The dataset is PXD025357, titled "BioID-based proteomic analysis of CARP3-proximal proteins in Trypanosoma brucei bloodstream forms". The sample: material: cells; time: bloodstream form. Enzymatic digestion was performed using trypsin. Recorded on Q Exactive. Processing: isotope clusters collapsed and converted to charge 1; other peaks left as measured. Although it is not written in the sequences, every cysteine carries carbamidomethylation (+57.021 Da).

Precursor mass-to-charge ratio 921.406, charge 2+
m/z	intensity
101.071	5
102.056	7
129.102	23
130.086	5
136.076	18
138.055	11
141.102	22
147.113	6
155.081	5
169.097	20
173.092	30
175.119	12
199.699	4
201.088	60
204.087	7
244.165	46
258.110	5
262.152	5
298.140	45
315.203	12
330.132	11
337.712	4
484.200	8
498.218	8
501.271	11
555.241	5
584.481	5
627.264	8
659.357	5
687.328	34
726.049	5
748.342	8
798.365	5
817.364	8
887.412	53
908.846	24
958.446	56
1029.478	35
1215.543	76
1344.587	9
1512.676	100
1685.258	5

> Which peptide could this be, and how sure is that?
AEEPAEGEAAAEGEAPKEG
Estimated confidence: high
Close rivals: none in contention

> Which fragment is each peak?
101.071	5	?
102.056	7	E immonium
129.102	23	?
130.086	5	?
136.076	18	?
138.055	11	?
141.102	22	internal PA-CO
147.113	6	?
155.081	5	?
169.097	20	internal PA
173.092	30	a2
175.119	12	?
199.699	4	?
201.088	60	b2
204.087	7	?
244.165	46	?
258.110	5	internal AEG
262.152	5	?
298.140	45	internal EPA
315.203	12	?
330.132	11	b3
337.712	4	?
484.200	8	internal PAEGE
498.218	8	b5
501.271	11	y5
555.241	5	internal PAEGEA
584.481	5	?
627.264	8	b6
659.357	5	?
687.328	34	y7
726.049	5	?
748.342	8	y16-NH3 2+
798.365	5	y8-H2O
817.364	8	?
887.412	53	y9
908.846	24	?
958.446	56	y10
1029.478	35	y11
1215.543	76	y13
1344.587	9	y14
1512.676	100	y16
1685.258	5	?

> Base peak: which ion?
For m/z 1512.676, the assignment is y16: the last 16 residues (PAEGEAAAEGEAPKEG), charge 1+.